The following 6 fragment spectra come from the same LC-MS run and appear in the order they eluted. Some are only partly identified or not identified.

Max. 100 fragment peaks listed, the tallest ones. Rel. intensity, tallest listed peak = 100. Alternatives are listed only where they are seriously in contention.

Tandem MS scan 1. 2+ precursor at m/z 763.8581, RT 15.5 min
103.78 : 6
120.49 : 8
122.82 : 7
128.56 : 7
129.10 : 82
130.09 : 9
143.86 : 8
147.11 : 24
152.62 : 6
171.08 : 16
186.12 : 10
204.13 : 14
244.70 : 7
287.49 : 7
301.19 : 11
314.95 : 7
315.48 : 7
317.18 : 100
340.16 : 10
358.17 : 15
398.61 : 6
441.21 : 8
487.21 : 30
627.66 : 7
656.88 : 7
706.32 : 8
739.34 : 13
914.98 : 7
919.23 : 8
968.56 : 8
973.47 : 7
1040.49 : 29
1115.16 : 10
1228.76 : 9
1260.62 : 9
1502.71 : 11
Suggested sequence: GDKGEP(ox)GGPGADGVP(ox)GK, probability 20%; or GDKGEPGGP(ox)GADGVP(ox)GK, probability 20%; or other, probability 60%
The fragments leave the site open.
Peak assignments, taking the likeliest candidate: 147.11 [y1+ +K], 204.13 [y2+ +G], 317.18 [y3+ +P(ox)], 1040.49 [y12+], 358.17 [b4+], 487.21 [b5+ +E], 129.10 [y1-H2O+], 130.09 [y1-NH3+], 186.12 [y2-H2O+], 340.16 [b4-H2O+], 171.08 [internal-P(ox)G]

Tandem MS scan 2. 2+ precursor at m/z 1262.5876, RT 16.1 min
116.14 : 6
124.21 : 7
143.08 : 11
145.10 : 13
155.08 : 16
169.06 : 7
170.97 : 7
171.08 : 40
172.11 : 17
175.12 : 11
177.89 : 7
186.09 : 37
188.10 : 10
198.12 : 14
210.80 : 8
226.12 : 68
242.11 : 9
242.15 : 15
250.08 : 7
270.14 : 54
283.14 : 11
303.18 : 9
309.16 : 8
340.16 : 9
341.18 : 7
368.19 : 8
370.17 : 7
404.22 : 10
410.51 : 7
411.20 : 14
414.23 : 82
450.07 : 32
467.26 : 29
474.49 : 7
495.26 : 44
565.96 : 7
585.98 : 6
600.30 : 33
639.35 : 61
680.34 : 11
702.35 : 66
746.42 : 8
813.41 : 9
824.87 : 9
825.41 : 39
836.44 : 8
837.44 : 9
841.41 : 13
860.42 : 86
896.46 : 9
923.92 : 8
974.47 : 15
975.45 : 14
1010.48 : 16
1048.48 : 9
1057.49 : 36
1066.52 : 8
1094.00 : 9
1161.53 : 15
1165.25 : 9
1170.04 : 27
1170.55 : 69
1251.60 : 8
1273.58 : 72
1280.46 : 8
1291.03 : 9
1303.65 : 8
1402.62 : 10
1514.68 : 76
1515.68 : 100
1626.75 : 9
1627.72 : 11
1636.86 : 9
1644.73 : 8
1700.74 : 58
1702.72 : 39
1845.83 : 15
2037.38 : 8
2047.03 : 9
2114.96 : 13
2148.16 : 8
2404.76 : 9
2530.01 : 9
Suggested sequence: unassigned

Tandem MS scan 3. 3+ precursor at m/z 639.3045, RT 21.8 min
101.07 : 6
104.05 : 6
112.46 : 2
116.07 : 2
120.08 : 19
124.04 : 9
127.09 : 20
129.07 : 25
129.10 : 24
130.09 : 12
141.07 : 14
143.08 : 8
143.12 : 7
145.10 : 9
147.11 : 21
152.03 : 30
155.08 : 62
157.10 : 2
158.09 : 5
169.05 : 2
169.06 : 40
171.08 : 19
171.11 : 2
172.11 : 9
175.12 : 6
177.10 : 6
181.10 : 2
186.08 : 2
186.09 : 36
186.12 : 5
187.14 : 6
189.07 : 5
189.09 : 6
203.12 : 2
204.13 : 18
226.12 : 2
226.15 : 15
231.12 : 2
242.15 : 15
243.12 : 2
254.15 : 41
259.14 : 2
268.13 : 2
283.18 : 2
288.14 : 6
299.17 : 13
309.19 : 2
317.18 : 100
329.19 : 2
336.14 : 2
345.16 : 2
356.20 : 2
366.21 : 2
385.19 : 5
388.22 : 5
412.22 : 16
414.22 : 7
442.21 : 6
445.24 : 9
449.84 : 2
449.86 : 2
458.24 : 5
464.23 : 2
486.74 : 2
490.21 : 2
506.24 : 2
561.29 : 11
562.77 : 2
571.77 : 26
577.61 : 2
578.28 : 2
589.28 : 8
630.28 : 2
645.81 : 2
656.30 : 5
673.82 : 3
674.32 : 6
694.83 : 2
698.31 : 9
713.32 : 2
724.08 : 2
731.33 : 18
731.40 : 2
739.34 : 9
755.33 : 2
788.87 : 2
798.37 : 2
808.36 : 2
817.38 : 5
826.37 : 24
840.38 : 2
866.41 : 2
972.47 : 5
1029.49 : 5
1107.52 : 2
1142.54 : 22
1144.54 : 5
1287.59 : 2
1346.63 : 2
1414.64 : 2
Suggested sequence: GQPGVMGFP(ox)GP(ox)KGNDGAP(ox)GK, probability 75%; or other, probability 25%
Peak assignments: 147.11 [y1+ +K], 204.13 [y2+ +G], 317.18 [y3+ +P(ox)], 388.22 [y4+ +A], 445.24 [y5+ +G], 731.33 [y8+ +GND], 972.47 [y10+ +P(ox)K], 486.74 [y10++], 1029.49 [y11+ +G], 1142.54 [y12+ +P(ox)], 571.77 [y12++], 1346.63 [y14+ +GF], 673.82 [y14++], 739.34 [y15++ +M], 788.87 [y16++ +V], 817.38 [y17++ +G], 577.61 [y18+++ +P], 186.09 [b2+ +GQ], 129.10 [y1-H2O+], 130.09 [y1-NH3+], 186.12 [y2-H2O+], 299.17 [y3-H2O+], 656.30 [y7-H2O+], 713.32 [y8-H2O+], 506.24 [y11-H2O++], 562.77 [y12-H2O++], 169.06 [b2-NH3+], 158.09 [a2+], 127.09 [internal-PG-CO], 129.07 [internal-GA], 143.08 [internal-P(ox)G-CO], 155.08 [internal-PG], 157.10 [internal-GV], 171.08 [internal-P(ox)G], 189.07 [internal-MG], 203.12 [internal-VM-CO], 226.12 [internal-QP], 231.12 [internal-VM], 242.15 [internal-P(ox)K], 254.15 [internal-PGV], 288.14 [internal-GVM], 336.14 [internal-MGF], 345.16 [internal-GVMG], 385.19 [internal-PGVM], 412.22 [internal-P(ox)GP(ox)K], 442.21 [internal-PGVMG], 589.28 [internal-PGVMGF], 101.07 [imm(Q)], 104.05 [imm(M)], 120.08 [imm(F)]

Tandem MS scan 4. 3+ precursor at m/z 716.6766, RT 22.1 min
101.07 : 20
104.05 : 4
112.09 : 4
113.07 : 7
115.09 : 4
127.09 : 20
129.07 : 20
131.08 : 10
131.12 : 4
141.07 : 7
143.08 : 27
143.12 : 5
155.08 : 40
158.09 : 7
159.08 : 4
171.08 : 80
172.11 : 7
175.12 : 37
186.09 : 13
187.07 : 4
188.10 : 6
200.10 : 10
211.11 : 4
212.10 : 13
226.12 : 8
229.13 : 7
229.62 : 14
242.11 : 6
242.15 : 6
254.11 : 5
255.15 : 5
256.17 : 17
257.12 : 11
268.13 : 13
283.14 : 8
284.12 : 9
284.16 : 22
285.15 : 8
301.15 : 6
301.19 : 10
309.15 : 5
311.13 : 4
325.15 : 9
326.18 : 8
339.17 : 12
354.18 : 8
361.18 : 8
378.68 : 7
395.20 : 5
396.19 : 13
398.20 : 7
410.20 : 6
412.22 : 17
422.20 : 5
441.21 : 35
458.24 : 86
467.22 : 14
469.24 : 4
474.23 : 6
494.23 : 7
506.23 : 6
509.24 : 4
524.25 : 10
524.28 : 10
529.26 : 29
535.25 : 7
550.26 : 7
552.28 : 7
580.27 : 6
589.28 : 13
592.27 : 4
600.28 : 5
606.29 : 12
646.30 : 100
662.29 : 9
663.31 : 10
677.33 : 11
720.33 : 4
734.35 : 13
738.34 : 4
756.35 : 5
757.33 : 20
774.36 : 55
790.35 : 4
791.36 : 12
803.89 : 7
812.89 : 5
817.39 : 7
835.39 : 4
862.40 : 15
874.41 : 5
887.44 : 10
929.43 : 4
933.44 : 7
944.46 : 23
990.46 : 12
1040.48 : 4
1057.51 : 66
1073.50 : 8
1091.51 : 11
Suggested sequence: GAAGPP(ox)GPP(ox)GAAGTP(ox)GLQGMPGER, probability 65%; or other, probability 35%
Peak assignments: 175.12 [y1+ +R], 361.18 [y3+ +GE], 458.24 [y4+ +P], 229.62 [y4++], 589.28 [y5+ +M], 646.30 [y6+ +G], 774.36 [y7+ +Q], 887.44 [y8+ +L], 944.46 [y9+ +G], 1057.51 [y10+ +P(ox)], 529.26 [y10++], 812.89 [y17++], 129.07 [b2+ +GA], 200.10 [b3+ +A], 257.12 [b4+ +G], 354.18 [b5+ +P], 467.22 [b6+ +P(ox)], 524.25 [b7+ +G], 734.35 [b9+ +PP(ox)], 791.36 [b10+ +G], 862.40 [b11+ +A], 933.44 [b12+ +A], 990.46 [b13+ +G], 1091.51 [b14+ +T], 158.09 [y1-NH3+], 441.21 [y4-NH3+], 756.35 [y7-H2O+], 757.33 [y7-NH3+], 378.68 [y7-H2O++], 1040.48 [y10-NH3+], 803.89 [y17-H2O++], 506.23 [b7-H2O+], 1073.50 [b14-H2O+], 101.07 [a2+], 172.11 [a3+], 229.13 [a4+], 326.18 [a5+], 115.09 [internal-AA-CO], 127.09 [internal-GP-CO], 131.08 [internal-GT-CO], 141.07 [internal-GT-H2O], 143.08 [internal-AA], 155.08 [internal-GP], 159.08 [internal-GT], 171.08 [internal-P(ox)G], 186.09 [internal-QG], 187.07 [internal-GE], 211.11 [internal-PP(ox)], 226.12 [internal-AGP], 242.11 [internal-P(ox)GA], 242.15 [internal-LQ], 268.13 [internal-GPP(ox)], 284.12 [internal-PGE], 284.16 [internal-P(ox)GL], 301.15 [internal-AAGT], 325.15 [internal-GPP(ox)G], 339.17 [internal-AGPP(ox)], 410.20 [internal-PP(ox)GAA], 412.22 [internal-P(ox)GLQ], 469.24 [internal-P(ox)GLQG], 509.24 [internal-P(ox)GPP(ox)GA], 535.25 [internal-PP(ox)GPP(ox)G], 600.28 [internal-P(ox)GLQGM], 104.05 [imm(M)], 112.09 [imm(R-NH3)]

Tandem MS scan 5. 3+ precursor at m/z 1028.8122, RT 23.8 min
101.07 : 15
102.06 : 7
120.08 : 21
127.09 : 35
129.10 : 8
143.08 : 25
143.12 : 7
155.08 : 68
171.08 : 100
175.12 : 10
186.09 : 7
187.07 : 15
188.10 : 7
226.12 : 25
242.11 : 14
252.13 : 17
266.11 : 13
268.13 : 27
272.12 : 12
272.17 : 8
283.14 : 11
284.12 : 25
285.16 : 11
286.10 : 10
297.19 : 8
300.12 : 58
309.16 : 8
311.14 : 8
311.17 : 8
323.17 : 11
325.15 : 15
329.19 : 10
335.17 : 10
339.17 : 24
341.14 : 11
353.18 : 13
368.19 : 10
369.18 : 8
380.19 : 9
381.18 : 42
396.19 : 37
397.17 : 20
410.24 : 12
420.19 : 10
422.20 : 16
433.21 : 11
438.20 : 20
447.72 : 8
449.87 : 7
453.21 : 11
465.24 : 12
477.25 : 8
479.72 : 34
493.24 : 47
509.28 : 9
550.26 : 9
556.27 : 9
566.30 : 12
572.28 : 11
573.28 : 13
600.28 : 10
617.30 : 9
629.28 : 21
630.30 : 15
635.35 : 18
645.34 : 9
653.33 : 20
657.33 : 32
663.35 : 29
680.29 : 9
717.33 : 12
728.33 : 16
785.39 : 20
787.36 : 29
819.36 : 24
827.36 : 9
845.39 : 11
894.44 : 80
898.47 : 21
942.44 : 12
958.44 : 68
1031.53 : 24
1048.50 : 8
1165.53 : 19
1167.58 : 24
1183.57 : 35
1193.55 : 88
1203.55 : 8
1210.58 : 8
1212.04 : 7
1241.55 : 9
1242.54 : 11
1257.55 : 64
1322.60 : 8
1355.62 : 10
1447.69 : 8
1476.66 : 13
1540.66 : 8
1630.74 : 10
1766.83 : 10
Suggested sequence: GLP(ox)GPPGAP(ox)GPQGFQGPPGEP(ox)GEP(ox)GASGPM(ox)GPR, probability 35%; or other, probability 65%
Peak assignments: 175.12 [y1+ +R], 272.17 [y2+ +P], 329.19 [y3+ +G], 573.28 [y5+ +PM(ox)], 630.30 [y6+ +G], 717.33 [y7+ +S], 845.39 [y9+ +GA], 958.44 [y10+ +P(ox)], 479.72 [y10++], 1257.55 [y13+ +P(ox)GE], 629.28 [y13++], 1540.66 [y16+ +PGE], 819.36 [y17++ +P], 663.35 [b8+], 1447.69 [b16+], 653.33 [y7-CH4SO+], 894.44 [y10-CH4SO+], 447.72 [y10-CH4SO++], 1193.55 [y13-CH4SO+], 1322.60 [y14-CH4SO+], 1476.66 [y16-CH4SO+], 787.36 [y17-CH4SO++], 1630.74 [y18-CH4SO+], 323.17 [b4-H2O+], 645.34 [b8-H2O+], 143.12 [a2+], 635.35 [a8+], 226.12 [internal-PGA], 242.11 [internal-GAP(ox)], 252.13 [internal-GPP], 266.11 [internal-PGE-H2O], 268.13 [internal-P(ox)GP], 283.14 [internal-GPQ], 284.12 [internal-PGE], 300.12 [internal-GEP(ox)], 309.16 [internal-GPPG], 339.17 [internal-PGAP(ox)], 380.19 [internal-QGPP], 381.18 [internal-PPGE], 396.19 [internal-P(ox)GPQ], 397.17 [internal-PGEP(ox)], 422.20 [internal-P(ox)GPPG], 453.21 [internal-P(ox)GPQG], 493.24 [internal-P(ox)GPPGA], 600.28 [internal-P(ox)GPQGF], 101.07 [imm(Q)], 102.06 [imm(E)], 120.08 [imm(F)]

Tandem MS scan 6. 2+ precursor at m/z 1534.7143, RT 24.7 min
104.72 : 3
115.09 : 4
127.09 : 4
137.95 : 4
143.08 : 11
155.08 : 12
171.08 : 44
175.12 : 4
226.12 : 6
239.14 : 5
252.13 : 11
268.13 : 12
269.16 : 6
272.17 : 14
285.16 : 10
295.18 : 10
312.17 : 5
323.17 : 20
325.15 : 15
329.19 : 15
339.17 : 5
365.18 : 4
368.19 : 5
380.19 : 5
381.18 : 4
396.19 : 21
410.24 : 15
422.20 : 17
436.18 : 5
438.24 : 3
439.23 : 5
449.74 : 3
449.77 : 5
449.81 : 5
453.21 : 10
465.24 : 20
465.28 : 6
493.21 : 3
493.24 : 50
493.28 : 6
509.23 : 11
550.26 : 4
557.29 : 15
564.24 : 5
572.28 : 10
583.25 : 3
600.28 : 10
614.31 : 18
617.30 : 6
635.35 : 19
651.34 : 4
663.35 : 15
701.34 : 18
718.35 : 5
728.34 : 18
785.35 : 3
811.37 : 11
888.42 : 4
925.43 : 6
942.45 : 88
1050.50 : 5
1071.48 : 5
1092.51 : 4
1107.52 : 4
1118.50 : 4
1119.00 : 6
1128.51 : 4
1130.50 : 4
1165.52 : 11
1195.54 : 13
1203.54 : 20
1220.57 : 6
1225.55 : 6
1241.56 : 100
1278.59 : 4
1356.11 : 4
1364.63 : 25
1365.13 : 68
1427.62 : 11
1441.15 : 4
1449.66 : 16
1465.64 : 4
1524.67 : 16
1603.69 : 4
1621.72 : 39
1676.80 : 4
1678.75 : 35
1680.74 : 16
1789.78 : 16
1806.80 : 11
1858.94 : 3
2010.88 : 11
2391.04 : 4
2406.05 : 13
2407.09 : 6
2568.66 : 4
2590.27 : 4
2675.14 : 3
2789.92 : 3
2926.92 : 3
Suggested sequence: GLP(ox)GPPGAP(ox)GPQGFQGPPGEP(ox)GEP(ox)GASGPMGPR, probability 70%; or other, probability 30%
Peak assignments: 175.12 [y1+ +R], 272.17 [y2+ +P], 329.19 [y3+ +G], 557.29 [y5+ +PM], 614.31 [y6+ +G], 701.34 [y7+ +S], 942.45 [y10+ +P(ox)GA], 1071.48 [y11+ +E], 1128.51 [y12+ +G], 1241.56 [y13+ +P(ox)], 1427.62 [y15+ +GE], 1524.67 [y16+ +P], 1621.72 [y17+ +P], 811.37 [y17++], 1678.75 [y18+ +G], 1806.80 [y19+ +Q], 2010.88 [y21+ +GF], 1118.50 [y23++ +PQ], 2406.05 [y25+ +P(ox)G], 1203.54 [y25++], 1364.63 [y29++], 1449.66 [y31++ +P(ox)G], 438.24 [b5+], 663.35 [b8+ +PGA], 312.17 [y3-NH3+], 925.43 [y10-NH3+], 1789.78 [y19-NH3+], 1356.11 [y29-NH3++], 1441.15 [y31-NH3++], 323.17 [b4-H2O+], 410.24 [a5+], 635.35 [a8+], 127.09 [internal-GP-CO], 143.08 [internal-P(ox)G-CO], 155.08 [internal-GP], 171.08 [internal-P(ox)G], 226.12 [internal-PQ], 252.13 [internal-GPP], 268.13 [internal-P(ox)GP], 339.17 [internal-PGAP(ox)], 365.18 [internal-P(ox)GPP], 380.19 [internal-QGPP], 381.18 [internal-PPGE], 396.19 [internal-P(ox)GPQ], 422.20 [internal-P(ox)GPPG], 453.21 [internal-P(ox)GPQG], 493.24 [internal-P(ox)GPPGA], 600.28 [internal-P(ox)GPQGF], 1119.00 [y23++ M+1], 1365.13 [y29++ M+1]

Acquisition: Sample source (organism): Homo sapiens. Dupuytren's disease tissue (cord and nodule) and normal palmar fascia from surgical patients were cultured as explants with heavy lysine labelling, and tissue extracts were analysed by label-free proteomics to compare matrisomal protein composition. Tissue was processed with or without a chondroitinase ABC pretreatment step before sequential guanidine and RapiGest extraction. Cleavage enzyme: trypsin. The instrument used was Q Exactive.